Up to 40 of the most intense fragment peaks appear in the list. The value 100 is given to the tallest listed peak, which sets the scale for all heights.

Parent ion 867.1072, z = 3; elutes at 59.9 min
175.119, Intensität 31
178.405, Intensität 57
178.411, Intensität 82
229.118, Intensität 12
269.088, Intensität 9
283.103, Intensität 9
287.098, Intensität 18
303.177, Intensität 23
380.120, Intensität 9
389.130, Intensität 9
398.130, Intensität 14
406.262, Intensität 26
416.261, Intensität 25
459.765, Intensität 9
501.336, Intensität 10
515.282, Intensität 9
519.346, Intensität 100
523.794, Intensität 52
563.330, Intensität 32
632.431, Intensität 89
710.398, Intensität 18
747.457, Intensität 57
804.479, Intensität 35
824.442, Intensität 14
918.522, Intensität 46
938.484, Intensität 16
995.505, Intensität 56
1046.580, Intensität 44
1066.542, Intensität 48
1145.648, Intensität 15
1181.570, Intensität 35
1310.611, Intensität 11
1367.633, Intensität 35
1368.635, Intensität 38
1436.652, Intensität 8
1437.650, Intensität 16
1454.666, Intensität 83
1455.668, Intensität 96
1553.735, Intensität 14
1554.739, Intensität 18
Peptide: [+304.2071]-TIIDGNQVSGEDAGNNFFLQR (prob. 99%)
Modifications: a TMTpro tag on the N-terminus
Chemical formula: C106[13C]7H176N30[15N]2O38
Calculated monoisotopic mass: 2598.2999 Da
Precursor mass error: -0.0 ppm
Intensity explained: 81%
Backbone bonds with an ion: 20 of 20
Measured neutral mass: 2598.300 Da
Termini: one end was not made by the enzyme
Order taken from the database: none
Fragment annotation: y_1 175.119; internal ID 229.118; internal DGN 287.098; y_2 303.177; internal SGED 389.130; b_1 406.262; y_3 416.261; b_2-H2O 501.336; b_2 519.346; y_4 563.330; b_3 632.431; y_5 710.398; b_4 747.457; b_5 804.479; y_6 824.442; b_6 918.522; y_7 938.484; y_8 995.505; b_7 1046.580; y_9 1066.542; b_8 1145.648; y_10 1181.570; y_11 1310.611; y_12 1367.633; y_12 13C 1368.635; y_13-H2O 1436.652; y_13-NH3 1437.650; y_13 1454.666; y_13 13C 1455.668; y_14 1553.735; y_14 13C 1554.739

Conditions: Sample organism: Homo sapiens. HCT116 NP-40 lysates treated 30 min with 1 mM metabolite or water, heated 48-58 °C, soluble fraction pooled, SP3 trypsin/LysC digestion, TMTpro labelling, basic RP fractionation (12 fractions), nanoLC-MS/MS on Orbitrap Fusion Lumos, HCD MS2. The sample: strain: HCT116; material: cell lysate; extract: soluble fraction after 48-58 °C heat gradient; multiplexed treatments: water control, O-acetyl-ADP-ribose, ADP-ribose, nicotinamide, NAD, AMP (1 mM each). Proteins were cut into peptides with trypsin. Run on Orbitrap Fusion Lumos, fragmented with HCD.